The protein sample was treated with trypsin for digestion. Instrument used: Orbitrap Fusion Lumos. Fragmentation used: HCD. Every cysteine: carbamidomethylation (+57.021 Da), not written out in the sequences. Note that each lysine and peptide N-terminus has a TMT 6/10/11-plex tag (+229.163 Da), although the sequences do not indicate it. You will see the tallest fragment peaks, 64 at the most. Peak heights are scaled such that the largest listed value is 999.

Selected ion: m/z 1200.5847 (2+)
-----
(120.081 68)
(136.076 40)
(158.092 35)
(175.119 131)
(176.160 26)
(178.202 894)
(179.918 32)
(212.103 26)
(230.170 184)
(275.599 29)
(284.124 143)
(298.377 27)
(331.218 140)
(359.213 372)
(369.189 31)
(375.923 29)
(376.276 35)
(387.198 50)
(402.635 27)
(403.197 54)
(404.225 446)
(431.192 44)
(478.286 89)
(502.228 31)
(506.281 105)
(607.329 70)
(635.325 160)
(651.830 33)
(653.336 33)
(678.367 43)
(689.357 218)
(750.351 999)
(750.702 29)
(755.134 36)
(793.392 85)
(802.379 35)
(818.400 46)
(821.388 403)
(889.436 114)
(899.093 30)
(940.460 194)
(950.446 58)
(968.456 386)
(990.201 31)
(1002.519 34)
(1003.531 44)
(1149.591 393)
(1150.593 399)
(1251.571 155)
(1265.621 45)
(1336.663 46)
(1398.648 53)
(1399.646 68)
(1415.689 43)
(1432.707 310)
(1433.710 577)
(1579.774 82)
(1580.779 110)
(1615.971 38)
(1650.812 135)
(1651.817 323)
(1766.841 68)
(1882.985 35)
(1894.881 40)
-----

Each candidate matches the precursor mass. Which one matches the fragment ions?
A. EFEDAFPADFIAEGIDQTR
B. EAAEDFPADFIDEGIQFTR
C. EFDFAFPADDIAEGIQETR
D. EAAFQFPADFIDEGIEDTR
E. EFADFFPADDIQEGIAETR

EFEDAFPADFIAEGIDQTR, choice A.

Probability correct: 99%
Ion assignments: 120.081 is imm(F), 158.092 is y1-17, 175.119 is y1, 230.170 is tag ion, 284.124 is int PAD, 331.218 is a1, 359.213 is b1, 387.198 is y3-17, 404.225 is y3, 431.192 is int DAFP, 478.286 is a2, 502.228 is y4-17, 506.281 is b2, 607.329 is a3, 635.325 is b3, 689.357 is y6, 750.351 is b4, 793.392 is a5, 818.400 is y7, 821.388 is b5, 889.436 is y8, 940.460 is a6, 950.446 is b6-18, 968.456 is b6, 1002.519 is y9, 1149.591 is y10, 1150.593 is y10 isotope, 1251.571 is b9, 1398.648 is b10, 1399.646 is b10 isotope, 1415.689 is y13-17, 1432.707 is y13, 1579.774 is y14, 1580.779 is y14 isotope, 1650.812 is y15, 1894.881 is y17